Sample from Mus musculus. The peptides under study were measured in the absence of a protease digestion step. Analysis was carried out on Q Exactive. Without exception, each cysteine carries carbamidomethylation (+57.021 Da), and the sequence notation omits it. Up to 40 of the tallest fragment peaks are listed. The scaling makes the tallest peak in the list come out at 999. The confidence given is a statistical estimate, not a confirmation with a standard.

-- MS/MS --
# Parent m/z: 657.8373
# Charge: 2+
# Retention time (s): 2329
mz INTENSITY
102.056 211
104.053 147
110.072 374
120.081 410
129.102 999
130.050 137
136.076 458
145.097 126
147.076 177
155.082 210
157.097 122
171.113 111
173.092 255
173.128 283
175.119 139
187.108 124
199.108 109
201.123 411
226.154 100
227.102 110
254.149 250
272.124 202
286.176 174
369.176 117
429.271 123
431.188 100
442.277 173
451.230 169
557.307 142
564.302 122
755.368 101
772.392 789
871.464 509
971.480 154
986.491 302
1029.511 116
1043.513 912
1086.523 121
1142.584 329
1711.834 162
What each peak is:
m/z 286.176: y3
m/z 442.277: y4
m/z 557.307: y5
m/z 772.392: y7
m/z 871.464: y8
m/z 986.491: y9
m/z 1043.513: y10
m/z 1142.584: y11
m/z 173.092: b2
m/z 171.113: y2-H2O
m/z 755.368: y7-NH3
m/z 155.082: b2-H2O
m/z 254.149: b3-H2O
m/z 145.097: a2
m/z 129.102: int VG-CO
m/z 157.097: int VG
m/z 173.128: int TV-CO
m/z 201.123: int TV
m/z 272.124: int VGD
Possible sequences:
#1 ATVGDVNTDRPGL (0.99)
Elemental formula: C54H91N17O21; Calculated monoisotopic mass: 1313.6575 Da; Error: +1.9 ppm; Matched intensity: 63%; Bonds covered: 8 of 12; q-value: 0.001